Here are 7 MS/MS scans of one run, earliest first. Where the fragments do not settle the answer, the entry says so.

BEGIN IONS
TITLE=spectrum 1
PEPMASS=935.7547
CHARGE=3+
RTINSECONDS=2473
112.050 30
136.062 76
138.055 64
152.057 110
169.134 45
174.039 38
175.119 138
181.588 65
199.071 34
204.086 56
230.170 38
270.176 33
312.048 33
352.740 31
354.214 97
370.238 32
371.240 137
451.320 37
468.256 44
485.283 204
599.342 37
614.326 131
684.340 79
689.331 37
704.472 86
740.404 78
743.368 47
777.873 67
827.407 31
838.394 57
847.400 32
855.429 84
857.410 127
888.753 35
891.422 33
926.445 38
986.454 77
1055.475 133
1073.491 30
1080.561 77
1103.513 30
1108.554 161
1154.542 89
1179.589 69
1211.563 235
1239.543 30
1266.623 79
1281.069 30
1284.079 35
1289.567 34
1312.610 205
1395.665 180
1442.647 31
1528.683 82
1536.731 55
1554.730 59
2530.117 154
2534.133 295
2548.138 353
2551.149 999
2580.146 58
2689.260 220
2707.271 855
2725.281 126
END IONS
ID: [TMTpro]-SREQSSEASETGVS[Phospho]ENEENPVR (prob. 0.99)
Theoretical neutral mass: 2804.2422 Da; Bonds covered: 11 of 21; Measured neutral mass: 2804.242 Da; Order taken from the database: S1-E7, T11-S14, P20-V21
Fragment ions:
y(1)+: 175.119
y(3)-NH3+: 354.214
y(3)+: 371.240
y(4)-NH3+: 468.256
y(4)+: 485.283
y(5)+: 614.326
b(10)-H2O++: 689.331
y(6)+: 743.368
y(7)+: 857.410
y(8)+: 986.454
y(9)-H3PO4+: 1055.475
a(7)+: 1080.561
b(7)+: 1108.554
y(10)-H3PO4+: 1154.542
b(8)+: 1179.589
y(11)-H3PO4+: 1211.563
b(9)+: 1266.623
y(12)-H3PO4+: 1312.610
b(10)+: 1395.665
y(14)-H3PO4+: 1528.683

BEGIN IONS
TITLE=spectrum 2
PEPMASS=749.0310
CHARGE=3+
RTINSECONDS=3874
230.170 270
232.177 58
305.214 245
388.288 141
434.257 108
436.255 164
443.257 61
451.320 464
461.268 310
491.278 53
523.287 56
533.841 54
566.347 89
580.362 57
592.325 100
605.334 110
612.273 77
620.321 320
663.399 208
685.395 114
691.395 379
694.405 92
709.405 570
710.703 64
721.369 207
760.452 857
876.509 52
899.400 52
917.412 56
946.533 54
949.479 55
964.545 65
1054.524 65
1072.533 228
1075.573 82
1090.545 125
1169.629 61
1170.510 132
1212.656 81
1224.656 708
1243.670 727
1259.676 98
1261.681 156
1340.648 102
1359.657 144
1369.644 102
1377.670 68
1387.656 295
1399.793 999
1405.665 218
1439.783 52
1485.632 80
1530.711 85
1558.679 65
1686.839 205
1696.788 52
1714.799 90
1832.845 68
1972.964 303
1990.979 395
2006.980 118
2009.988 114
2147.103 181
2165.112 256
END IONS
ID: [TMTpro]-SS[Phospho]PERNDWEPPDK[TMTpro] (prob. 0.90); [TMTpro]-S[Phospho]SPERNDWEPPDK[TMTpro] (prob. 0.05)
Same sequence; the site is what is uncertain.
Theoretical neutral mass: 2244.0709 Da; Bonds covered: 6 of 12; Measured neutral mass: 2244.071 Da; Order taken from the database: S1-S2, P3-D7, W8-E9
Fragment ions for the first candidate:
whole tag: 305.214
y(1)+: 451.320
b(2)-H3PO4+: 461.268
y(2)+: 566.347
int PERND: 612.273
y(3)+: 663.399
y(4)+: 760.452
b(7)-H3PO4+: 1072.533
y(6)+: 1075.573
b(7)+: 1170.510
b(9)-H3PO4+: 1387.656
b(9)+: 1485.632
y(11)+: 1686.839
b(12)-H3PO4+: 1696.788

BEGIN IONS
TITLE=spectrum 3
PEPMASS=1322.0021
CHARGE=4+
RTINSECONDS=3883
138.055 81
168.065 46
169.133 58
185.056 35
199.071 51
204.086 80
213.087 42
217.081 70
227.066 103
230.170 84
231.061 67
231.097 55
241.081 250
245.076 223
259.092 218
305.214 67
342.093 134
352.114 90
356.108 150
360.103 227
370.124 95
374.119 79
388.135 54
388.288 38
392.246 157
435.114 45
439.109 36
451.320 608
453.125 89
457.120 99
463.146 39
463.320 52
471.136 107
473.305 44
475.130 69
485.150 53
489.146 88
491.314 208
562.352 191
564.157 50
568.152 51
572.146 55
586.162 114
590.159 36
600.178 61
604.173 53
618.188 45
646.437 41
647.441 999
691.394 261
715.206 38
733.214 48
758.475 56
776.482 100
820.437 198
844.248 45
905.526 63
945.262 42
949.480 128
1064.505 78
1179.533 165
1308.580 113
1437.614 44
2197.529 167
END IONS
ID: [TMTpro]-SVAEEEDDEEEDEDDEDEDDEEEDDEDDDEEEEEEEPVK[TMTpro] (prob. 0.90)
Theoretical neutral mass: 5283.9807 Da; Bonds covered: 14 of 38; Measured neutral mass: 5283.979 Da; Order taken from the database: E11-E34, P37-V38
Fragment ions:
int ED-CO: 217.081
int ED-H2O: 227.066
int DD: 231.061
int EE-CO: 231.097
int EE-H2O: 241.081
int ED: 245.076
int EE: 259.092
whole tag: 305.214
int EDD-H2O: 342.093
int EED-H2O: 356.108
int EDD: 360.103
int EEE-H2O: 370.124
int EED: 374.119
int EEE: 388.135
b(1)+: 392.246
y(1)+: 451.320
a(2)+: 463.320
b(2)-H2O+: 473.305
int DEDD: 475.130
int EEDD: 489.146
b(2)+: 491.314
b(3)+: 562.352
y(3)+: 647.441
b(4)+: 691.394
y(4)-H2O+: 758.475
y(4)+: 776.482
b(5)+: 820.437
y(5)+: 905.526
b(6)+: 949.480
b(7)+: 1064.505
b(8)+: 1179.533
b(9)+: 1308.580
b(10)+: 1437.614

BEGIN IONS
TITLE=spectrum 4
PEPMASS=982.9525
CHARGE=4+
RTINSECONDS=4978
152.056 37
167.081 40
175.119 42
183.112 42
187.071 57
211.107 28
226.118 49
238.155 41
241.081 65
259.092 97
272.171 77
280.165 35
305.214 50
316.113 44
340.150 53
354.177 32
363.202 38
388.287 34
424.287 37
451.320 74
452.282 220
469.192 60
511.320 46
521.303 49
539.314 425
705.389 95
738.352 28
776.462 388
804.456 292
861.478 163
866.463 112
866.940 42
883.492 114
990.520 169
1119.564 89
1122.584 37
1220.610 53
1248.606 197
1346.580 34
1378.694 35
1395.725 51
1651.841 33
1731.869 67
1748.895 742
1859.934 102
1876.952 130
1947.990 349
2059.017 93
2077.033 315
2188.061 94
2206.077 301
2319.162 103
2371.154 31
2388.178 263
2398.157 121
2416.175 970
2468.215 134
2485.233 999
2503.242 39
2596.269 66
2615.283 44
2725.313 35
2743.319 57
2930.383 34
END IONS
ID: [TMTpro]-FSPS[Phospho]VGEEEPS[Phospho]LEEAQPQQQQQQPMNIRPR (prob. 0.95)
Theoretical neutral mass: 3927.7825 Da; Bonds covered: 14 of 29; Measured neutral mass: 3927.781 Da; Order taken from the database: P3-E9, P10-S11, P24-R28
Fragment ions:
y(1)+: 175.119
int GE: 187.071
int QP: 226.118
int EE-H2O: 241.081
int EE: 259.092
y(2)+: 272.171
whole tag: 305.214
int GEE: 316.113
int QPQ: 354.177
a(1)+: 424.287
b(1)+: 452.282
a(2)+: 511.320
b(2)-H2O+: 521.303
b(2)+: 539.314
b(4)-H3PO4+: 705.389
int PQQQQQ: 738.352
b(5)-H3PO4+: 804.456
b(6)-H3PO4+: 861.478
y(7)-NH3+: 866.463
y(7)+: 883.492
b(7)-H3PO4+: 990.520
b(8)-H3PO4+: 1119.564
y(9)-NH3+: 1122.584
b(9)-H3PO4+: 1248.606
b(9)+: 1346.580
y(11)-NH3+: 1378.694
y(11)+: 1395.725
y(13)+: 1651.841
y(14)-NH3+: 1731.869
y(14)+: 1748.895
y(15)-NH3+: 1859.934
y(15)+: 1876.952
y(16)+: 1947.990
y(17)-H2O+: 2059.017
y(17)+: 2077.033
y(18)-H2O+: 2188.061
y(18)+: 2206.077
y(19)+: 2319.162
y(20)-H3PO4+: 2388.178
y(21)-H3PO4+: 2485.233
y(23)-H3PO4+: 2743.319

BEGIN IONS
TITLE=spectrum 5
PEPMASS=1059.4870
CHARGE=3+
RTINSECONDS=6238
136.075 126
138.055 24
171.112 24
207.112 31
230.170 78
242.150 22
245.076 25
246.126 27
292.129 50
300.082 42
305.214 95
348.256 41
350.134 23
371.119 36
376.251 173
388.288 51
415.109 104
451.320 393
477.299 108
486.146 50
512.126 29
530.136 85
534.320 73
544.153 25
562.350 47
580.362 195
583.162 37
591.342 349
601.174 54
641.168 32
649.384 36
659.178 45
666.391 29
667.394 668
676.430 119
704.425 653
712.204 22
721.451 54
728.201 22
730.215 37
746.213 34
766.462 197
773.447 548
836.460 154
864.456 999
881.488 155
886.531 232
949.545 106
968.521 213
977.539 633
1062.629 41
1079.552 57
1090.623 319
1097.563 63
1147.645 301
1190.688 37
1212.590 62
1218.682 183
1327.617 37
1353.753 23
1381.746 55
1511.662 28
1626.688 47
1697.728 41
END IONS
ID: [TMTpro]-ATGGLC[Carbamidomethyl]LLGAYADS[Phospho]DDDESDVSEK[TMTpro] (prob. 0.99)
Theoretical neutral mass: 3175.4401 Da; Bonds covered: 20 of 23; Measured neutral mass: 3175.439 Da; Order taken from the database: A12-D15
Fragment ions:
imm. Y: 136.075
int GL: 171.112
int LGA: 242.150
int DE: 245.076
int GAY: 292.129
whole tag: 305.214
a(1)+: 348.256
int YAD: 350.134
b(1)+: 376.251
y(1)+: 451.320
b(2)+: 477.299
b(3)+: 534.320
y(2)-H2O+: 562.350
y(2)+: 580.362
b(4)+: 591.342
y(3)-H2O+: 649.384
y(3)+: 667.394
a(5)+: 676.430
b(5)+: 704.425
y(4)+: 766.462
a(6)+: 836.460
b(6)+: 864.456
y(5)+: 881.488
a(7)+: 949.545
y(6)+: 968.521
b(7)+: 977.539
a(8)+: 1062.629
y(7)-H2O+: 1079.552
b(8)+: 1090.623
y(7)+: 1097.563
b(9)+: 1147.645
a(10)+: 1190.688
y(8)+: 1212.590
b(10)+: 1218.682
y(9)+: 1327.617
a(11)+: 1353.753
b(11)+: 1381.746
y(11)-H3PO4+: 1511.662
y(12)-H3PO4+: 1626.688
y(13)-H3PO4+: 1697.728

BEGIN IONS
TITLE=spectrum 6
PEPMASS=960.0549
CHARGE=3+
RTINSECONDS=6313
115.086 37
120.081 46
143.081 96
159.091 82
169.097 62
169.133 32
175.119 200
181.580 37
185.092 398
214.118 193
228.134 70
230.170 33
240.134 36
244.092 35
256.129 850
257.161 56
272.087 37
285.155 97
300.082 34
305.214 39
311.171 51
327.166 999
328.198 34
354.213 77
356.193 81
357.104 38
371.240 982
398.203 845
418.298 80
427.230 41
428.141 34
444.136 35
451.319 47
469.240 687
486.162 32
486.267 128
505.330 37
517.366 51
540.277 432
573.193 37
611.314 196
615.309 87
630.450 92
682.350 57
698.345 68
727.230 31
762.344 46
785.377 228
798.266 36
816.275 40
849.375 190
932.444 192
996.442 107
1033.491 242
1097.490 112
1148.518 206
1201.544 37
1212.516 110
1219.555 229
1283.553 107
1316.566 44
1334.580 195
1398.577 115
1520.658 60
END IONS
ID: [Acetyl]-AAAAAAAAAAGDSDS[Phospho]WDADTFSM[Oxidation]EDPVR (prob. 0.55); [Acetyl]-AAAAAAAAAAGDS[Phospho]DSWDADTFSM[Oxidation]EDPVR (prob. 0.40)
Same sequence; the site is what is uncertain.
Measured neutral mass: 2877.143 Da
Fragment ions for the first candidate:
int AA-CO: 115.086
imm. F: 120.081
int AA: 143.081
imm. W: 159.091
y(1)+: 175.119
b(2)+: 185.092
int AAA: 214.118
a(3)+: 228.134
int AGD: 244.092
b(3)+: 256.129
y(2)-NH3+: 257.161
int AAAA: 285.155
b(4)+: 327.166
y(3)-NH3+: 354.213
y(3)+: 371.240
b(5)+: 398.203
b(6)+: 469.240
y(4)+: 486.267
b(7)+: 540.277
b(8)+: 611.314
y(5)+: 615.309
b(9)+: 682.350
y(6)-CH4SO+: 698.345
y(6)+: 762.344
y(7)-CH4SO+: 785.377
y(7)+: 849.375
y(8)-CH4SO+: 932.444
y(8)+: 996.442
y(9)-CH4SO+: 1033.491
y(9)+: 1097.490
y(10)-CH4SO+: 1148.518
y(10)+: 1212.516
y(11)-CH4SO+: 1219.555
y(11)+: 1283.553
y(12)-CH4SO+: 1334.580
y(12)+: 1398.577
y(13)-CH4SO+: 1520.658

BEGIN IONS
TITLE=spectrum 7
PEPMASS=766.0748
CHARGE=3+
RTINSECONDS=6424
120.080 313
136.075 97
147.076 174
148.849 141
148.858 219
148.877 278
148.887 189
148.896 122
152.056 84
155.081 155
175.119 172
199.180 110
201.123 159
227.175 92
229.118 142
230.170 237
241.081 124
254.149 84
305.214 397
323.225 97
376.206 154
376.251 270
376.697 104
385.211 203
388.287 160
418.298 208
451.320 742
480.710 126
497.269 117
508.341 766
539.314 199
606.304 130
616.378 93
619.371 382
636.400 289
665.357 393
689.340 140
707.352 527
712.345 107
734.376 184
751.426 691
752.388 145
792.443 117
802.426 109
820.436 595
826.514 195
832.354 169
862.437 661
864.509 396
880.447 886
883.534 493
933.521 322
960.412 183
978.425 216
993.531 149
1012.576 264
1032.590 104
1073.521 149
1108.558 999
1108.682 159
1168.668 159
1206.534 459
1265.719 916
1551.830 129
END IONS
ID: [TMTpro]-AYS[Phospho]GSQIDILIDQGK[TMTpro] (prob. 0.99)
Theoretical neutral mass: 2295.2009 Da; Bonds covered: 9 of 14; Measured neutral mass: 2295.203 Da; Order taken from the database: S3-Q6, I7-D8
Fragment ions:
imm. Y: 136.075
int IL-CO: 199.180
int ID-CO: 201.123
int IL: 227.175
int ID: 229.118
whole tag: 305.214
b(1)+: 376.251
y(1)+: 451.320
y(2)+: 508.341
b(2)+: 539.314
y(3)-NH3+: 619.371
y(3)+: 636.400
b(4)-H3PO4+: 665.357
y(4)+: 751.426
b(5)-H3PO4+: 752.388
b(5)-H2O+: 832.354
y(5)+: 864.509
b(6)-H3PO4+: 880.447
b(6)-H2O+: 960.412
b(6)+: 978.425
b(7)-H3PO4+: 993.531
b(8)-H3PO4+: 1108.558
b(8)+: 1206.534

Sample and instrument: Organism: Mus musculus. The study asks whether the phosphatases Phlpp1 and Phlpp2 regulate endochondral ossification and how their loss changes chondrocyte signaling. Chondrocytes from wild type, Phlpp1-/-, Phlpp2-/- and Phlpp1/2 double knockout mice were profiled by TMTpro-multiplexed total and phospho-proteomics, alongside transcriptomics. Recorded for this sample: material: chondrocytes; extract: phosphopeptide enriched (Fe-NTA); fraction: 10. Proteins were subjected to digestion with trypsin. Spectra were acquired on Orbitrap Fusion Lumos.